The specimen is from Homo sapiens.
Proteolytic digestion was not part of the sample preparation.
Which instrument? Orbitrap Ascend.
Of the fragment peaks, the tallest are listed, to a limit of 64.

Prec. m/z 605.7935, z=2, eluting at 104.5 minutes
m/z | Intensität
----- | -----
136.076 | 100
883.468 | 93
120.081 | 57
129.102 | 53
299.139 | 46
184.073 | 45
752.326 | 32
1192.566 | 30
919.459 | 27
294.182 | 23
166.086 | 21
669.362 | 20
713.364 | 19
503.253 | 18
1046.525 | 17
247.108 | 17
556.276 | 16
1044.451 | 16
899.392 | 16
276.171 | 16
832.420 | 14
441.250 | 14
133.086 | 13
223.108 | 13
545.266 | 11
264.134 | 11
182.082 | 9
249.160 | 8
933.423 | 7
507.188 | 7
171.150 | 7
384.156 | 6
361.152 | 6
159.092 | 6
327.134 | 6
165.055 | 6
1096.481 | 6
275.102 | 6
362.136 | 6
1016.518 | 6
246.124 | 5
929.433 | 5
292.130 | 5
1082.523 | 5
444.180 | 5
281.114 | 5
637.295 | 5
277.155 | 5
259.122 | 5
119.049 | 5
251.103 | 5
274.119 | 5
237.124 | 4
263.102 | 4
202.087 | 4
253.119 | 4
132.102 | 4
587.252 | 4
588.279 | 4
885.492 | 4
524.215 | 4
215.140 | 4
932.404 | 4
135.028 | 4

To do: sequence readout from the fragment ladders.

Precursor neutral mass is 1209.572 Da (m/z 605.7935, charge state 2+).

Stepping through the y ions from the C-terminus, beginning from water plus a proton (19.018):
y1 166.086: +147.068 = F
y2 294.182: +128.096 = K
y3 441.250: +147.068 = F
y4 556.276: +115.026 = D
y5 669.362: +113.086 = L/I
y6 832.420: +163.058 = Y
y7 919.459: +87.039 = S
y8 1082.523: +163.064 = Y
Remainder from the last y ion to MH+: 128.06 = Q

We match the spectrum to QYSYIDFKF, calculated mass 1209.571 Da. The ladders do not distinguish L from I.

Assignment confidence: 99%
Peak assignments:
120.08	immonium F
136.08	immonium Y
166.09	y1
223.11	YS-CO internal
251.10	YS internal
263.10	DF internal
264.13	a2
274.12	b2-H2O
275.10	b2-NH3
276.17	y2-H2O
277.16	y2-NH3
292.13	b2
294.18	y2
361.15	b3-H2O
362.14	b3-NH3
441.25	y3
524.22	b4-H2O
556.28	y4
637.30	b5-H2O
669.36	y5
752.33	b6-H2O
832.42	y6
899.39	b7-H2O
919.46	y7
1082.52	y8